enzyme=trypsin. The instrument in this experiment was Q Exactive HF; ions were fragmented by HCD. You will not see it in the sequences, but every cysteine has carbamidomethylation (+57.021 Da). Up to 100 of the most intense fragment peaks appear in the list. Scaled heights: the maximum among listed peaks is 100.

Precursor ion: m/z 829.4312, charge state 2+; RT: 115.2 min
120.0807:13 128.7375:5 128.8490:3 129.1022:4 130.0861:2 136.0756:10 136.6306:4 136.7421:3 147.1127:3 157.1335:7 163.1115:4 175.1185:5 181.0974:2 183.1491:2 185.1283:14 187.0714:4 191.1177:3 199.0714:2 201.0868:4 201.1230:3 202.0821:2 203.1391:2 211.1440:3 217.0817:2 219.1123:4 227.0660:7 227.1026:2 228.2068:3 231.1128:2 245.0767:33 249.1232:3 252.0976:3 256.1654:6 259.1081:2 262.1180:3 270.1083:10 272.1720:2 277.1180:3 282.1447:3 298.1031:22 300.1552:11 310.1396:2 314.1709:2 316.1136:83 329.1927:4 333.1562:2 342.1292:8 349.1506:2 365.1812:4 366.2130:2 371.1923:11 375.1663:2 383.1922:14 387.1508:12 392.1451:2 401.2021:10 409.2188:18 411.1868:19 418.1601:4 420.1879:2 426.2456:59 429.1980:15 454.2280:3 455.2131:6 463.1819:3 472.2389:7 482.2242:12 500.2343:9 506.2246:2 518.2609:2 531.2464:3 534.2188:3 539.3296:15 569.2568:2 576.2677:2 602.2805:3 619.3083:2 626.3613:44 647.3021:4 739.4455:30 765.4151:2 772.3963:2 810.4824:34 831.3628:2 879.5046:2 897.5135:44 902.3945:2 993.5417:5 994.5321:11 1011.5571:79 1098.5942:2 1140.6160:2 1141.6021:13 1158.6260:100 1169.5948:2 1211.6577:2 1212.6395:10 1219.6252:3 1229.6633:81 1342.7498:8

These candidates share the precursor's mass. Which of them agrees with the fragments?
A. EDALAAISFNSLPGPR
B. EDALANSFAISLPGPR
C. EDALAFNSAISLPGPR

Final answer: C, EDALAFNSAISLPGPR.

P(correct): 99%
Interpreted peaks:
y11	1158.6260
b3	316.1136
y12	1229.6633
y10	1011.5571
y4	426.2456
y6	626.3613
y9	897.5135
y8	810.4824
b2	245.0767
y7	739.4455
b3-H2O	298.1031
b4-H2O	411.1868
y4-NH3	409.2188
b4	429.1980
y5	539.3296
internal AL	185.1283
y11-NH3	1141.6021
immonium F	120.0807
b5-H2O	482.2242
internal DAL	300.1552
y10-NH3	994.5321
internal DALA	371.1923
a4	401.2021
y12-NH3	1212.6395
b5	500.2343
y13	1342.7498
b2-H2O	227.0660
internal AL-CO	157.1335
a5	472.2389
internal ALA	256.1654
y10-H2O	993.5417
y1	175.1185
y3	329.1927
b6	647.3021
internal AF	219.1123
internal DA	187.0714
internal FN	262.1180
internal AF-CO	191.1177
internal IS	201.1230
internal LP	211.1440
y11-H2O	1140.6160
a6	619.3083
y9-H2O	879.5046
internal AFNS	420.1879
y2	272.1720
internal AFN	333.1562
a2	217.0817
y12-H2O	1211.6577
b9-NH3	902.3945
internal LP-CO	183.1491
internal FNS	349.1506
internal NS	202.0821